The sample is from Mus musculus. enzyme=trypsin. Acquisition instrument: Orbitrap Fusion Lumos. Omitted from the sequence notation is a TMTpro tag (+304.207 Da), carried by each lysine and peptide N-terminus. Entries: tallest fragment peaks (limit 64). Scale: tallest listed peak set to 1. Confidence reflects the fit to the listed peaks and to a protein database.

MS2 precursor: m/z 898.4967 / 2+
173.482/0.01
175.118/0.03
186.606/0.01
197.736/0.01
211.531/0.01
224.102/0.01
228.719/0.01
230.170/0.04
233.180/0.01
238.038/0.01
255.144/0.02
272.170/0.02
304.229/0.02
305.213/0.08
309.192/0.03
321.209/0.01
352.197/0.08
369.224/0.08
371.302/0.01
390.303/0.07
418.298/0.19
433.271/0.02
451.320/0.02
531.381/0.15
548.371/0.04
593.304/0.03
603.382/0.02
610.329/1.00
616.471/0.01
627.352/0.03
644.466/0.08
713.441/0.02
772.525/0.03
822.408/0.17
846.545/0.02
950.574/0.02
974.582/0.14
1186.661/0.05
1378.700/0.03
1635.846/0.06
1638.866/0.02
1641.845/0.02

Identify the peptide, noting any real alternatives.
1) ILIQSDPDPGSPPR 0.99

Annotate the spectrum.
175.118: y1; 255.144: y2-NH3; 272.170: y2; 305.213: cleaved tag; 352.197: y3-NH3; 369.224: y3; 390.303: a1; 418.298: b1; 531.381: b2; 593.304: y6-NH3; 610.329: y6; 616.471: a3; 644.466: b3; 772.525: b4; 822.408: y8; 974.582: b6; 1186.661: b8; 1378.700: y13

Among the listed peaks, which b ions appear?
b1, b2, b3, b4, b6 and b8.

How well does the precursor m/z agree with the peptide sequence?
The mass error is -0.7 ppm, as the calculated m/z is 898.4973.

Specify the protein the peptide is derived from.
Tenascin XB (Tnxb, A0A5F8MPH8), residues 1376 to 1389; it is shared, with other genes numbering 1.

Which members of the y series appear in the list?
y1, y2, y3, y6, y8 and y13.